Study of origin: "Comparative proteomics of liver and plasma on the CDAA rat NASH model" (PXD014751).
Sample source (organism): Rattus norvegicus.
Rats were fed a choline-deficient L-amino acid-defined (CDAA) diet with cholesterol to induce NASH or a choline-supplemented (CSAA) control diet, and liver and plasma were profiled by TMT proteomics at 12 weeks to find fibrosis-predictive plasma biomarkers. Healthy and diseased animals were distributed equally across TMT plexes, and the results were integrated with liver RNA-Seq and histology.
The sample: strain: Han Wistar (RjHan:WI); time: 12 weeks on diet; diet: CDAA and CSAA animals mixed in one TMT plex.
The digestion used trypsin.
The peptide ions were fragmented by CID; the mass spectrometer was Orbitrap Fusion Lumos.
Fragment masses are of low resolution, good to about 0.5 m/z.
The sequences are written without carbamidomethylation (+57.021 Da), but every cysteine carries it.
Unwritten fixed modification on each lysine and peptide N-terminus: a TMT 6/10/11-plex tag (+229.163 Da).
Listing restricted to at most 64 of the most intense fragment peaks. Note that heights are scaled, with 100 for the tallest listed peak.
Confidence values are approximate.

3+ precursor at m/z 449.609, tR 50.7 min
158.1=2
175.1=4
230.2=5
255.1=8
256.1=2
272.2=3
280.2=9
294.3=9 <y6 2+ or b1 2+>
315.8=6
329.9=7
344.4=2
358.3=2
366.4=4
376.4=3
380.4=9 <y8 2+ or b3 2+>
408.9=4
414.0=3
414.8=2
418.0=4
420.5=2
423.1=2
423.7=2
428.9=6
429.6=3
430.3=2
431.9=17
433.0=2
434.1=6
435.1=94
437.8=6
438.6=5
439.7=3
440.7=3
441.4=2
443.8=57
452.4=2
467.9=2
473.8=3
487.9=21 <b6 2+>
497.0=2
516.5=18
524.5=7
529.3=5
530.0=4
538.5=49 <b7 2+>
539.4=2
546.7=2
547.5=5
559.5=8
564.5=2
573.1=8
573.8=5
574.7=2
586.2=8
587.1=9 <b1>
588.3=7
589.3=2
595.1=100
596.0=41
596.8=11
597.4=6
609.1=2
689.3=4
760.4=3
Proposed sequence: KATGSATPR
Estimated confidence: 0.99
Not ruled out: none found
Modifications: only the fixed ones; Formula: C52[13C]8H105N15[15N]2O17; Intensity explained: 15%; Bond coverage: 3 of 8; From protein: H1.3 linker histone, cluster member (H4f3, M0R7B4); Protein positions: 141-149